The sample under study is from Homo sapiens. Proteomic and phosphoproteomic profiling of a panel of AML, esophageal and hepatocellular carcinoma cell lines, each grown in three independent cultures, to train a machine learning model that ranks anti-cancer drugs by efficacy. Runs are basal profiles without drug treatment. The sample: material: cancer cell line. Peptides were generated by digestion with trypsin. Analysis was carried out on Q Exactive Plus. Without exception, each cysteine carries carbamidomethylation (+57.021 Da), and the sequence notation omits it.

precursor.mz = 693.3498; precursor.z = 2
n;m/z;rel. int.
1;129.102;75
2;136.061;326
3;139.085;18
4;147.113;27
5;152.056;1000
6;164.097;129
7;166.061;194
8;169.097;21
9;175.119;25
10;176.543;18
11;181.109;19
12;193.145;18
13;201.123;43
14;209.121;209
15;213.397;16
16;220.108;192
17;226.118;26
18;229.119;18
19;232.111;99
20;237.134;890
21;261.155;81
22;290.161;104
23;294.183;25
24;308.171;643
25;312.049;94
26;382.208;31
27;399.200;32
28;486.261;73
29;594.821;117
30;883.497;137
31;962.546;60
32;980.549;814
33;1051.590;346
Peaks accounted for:
  129.10 y1-H2O
  147.11 y1
  169.10 int AP
  226.12 int APG
  237.13 b2
  261.16 y3
  290.16 b3-H2O
  308.17 b3
  382.21 int PGLN
  486.26 y6-H3PO4
  594.82 y13-H3PO4 2+
  883.50 y10-H3PO4
  980.55 y11-H3PO4
  1051.59 y12-H3PO4
Suggested sequence: VHAPGLNLS[+79.9663]GVGGK, probability 99%
Mods: phosphorylation on S9; Error: -1.0 ppm; Matched intensity: 57%; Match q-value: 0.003; Taxon: Homo sapiens; Observed mass: 1384.685 Da; Order not shown by the fragments: V1-H2, P4-V11